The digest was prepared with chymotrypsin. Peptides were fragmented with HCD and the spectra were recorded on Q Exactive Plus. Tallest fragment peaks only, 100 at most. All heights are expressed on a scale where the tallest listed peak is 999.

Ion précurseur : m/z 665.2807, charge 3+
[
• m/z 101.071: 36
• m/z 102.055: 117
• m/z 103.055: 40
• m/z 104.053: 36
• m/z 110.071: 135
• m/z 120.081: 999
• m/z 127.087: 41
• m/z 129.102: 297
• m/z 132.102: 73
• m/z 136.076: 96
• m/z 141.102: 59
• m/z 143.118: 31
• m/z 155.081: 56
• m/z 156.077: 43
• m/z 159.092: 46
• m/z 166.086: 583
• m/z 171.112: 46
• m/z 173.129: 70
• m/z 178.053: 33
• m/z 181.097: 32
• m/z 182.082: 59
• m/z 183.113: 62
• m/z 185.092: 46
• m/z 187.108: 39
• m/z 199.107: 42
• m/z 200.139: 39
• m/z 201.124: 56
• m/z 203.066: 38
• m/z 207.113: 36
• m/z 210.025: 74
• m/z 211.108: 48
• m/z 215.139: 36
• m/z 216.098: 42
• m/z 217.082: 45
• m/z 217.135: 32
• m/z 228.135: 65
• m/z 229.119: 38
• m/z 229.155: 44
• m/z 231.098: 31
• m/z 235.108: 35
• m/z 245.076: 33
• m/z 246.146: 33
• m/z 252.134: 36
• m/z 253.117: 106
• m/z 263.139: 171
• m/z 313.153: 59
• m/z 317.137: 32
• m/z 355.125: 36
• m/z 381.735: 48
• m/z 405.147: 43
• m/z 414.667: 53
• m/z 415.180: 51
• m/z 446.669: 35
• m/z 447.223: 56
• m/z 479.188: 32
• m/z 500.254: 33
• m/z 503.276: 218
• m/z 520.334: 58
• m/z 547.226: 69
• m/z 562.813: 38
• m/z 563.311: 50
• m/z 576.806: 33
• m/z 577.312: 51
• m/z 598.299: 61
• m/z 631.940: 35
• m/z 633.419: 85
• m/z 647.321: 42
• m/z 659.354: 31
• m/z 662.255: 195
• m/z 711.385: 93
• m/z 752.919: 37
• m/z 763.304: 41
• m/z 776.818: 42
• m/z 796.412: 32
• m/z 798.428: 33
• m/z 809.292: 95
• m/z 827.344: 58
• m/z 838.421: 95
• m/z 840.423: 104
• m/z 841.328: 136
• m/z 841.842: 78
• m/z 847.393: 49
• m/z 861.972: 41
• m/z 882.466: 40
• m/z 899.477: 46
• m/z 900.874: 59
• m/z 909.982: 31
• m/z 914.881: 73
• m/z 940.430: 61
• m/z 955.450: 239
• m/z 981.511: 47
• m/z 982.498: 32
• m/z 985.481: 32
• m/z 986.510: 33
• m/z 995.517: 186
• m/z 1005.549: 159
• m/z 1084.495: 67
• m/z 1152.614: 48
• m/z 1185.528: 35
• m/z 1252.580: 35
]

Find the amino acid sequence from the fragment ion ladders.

Neutral mass 1992.820 Da (precursor m/z 665.2807, 3+).

The y ladder begins at 19.018 (water plus a proton) and is read from the C-terminus:
y1 166.086: +147.068 = F
y2 313.153: +147.067 = F
y4 598.299: +285.146 = maybe E + R, or V + W; order not shown
y5 711.385: +113.086 = L/I
y6 840.423: +129.038 = E
y7 955.450: +115.027 = D
y8 1084.495: +129.045 = E
y9 1185.528: +101.033 = T
Remaining mass between the last y ion and MH+: 808.30 = an unread stretch

Starting from a proton (1.007), the b series reads from the N-terminus:
b2 317.137: +316.130 = maybe C(+57.02) + R; order not shown
b4 547.226: +230.089 = maybe E + T, or M + V; order not shown
b5 662.255: +115.029 = D
b6 809.292: +147.037 = M(+15.99)

Result: [316.130][230.089]DM[Oxidation]TEDEL[285.146]FF, incomplete where a mass is shown. Leu and Ile weigh the same, so both are written L.

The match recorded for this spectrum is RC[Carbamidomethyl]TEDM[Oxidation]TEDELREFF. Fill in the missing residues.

- RC[Carbamidomethyl]: calculated 316.132, observed 316.130
- TE: calculated 230.090, observed 230.089
- RE: calculated 285.144, observed 285.146
The whole peptide comes to 1992.819 Da, against 1992.820 measured.

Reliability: 99%
Peak identities: {"120.081": "F immonium", "166.086": "y1", "955.450": "y7", "662.255": "b5", "841.328": "b13 2+", "102.055": "E immonium", "840.423": "y6", "809.292": "b6", "711.385": "y5", "914.881": "b14 2+", "547.226": "b4", "1084.495": "y8", "598.299": "y4", "313.153": "y2", "405.147": "b6 2+", "776.818": "b12 2+", "104.053": "M immonium", "446.669": "b7-H2O 2+", "1185.528": "y9", "317.137": "b2"}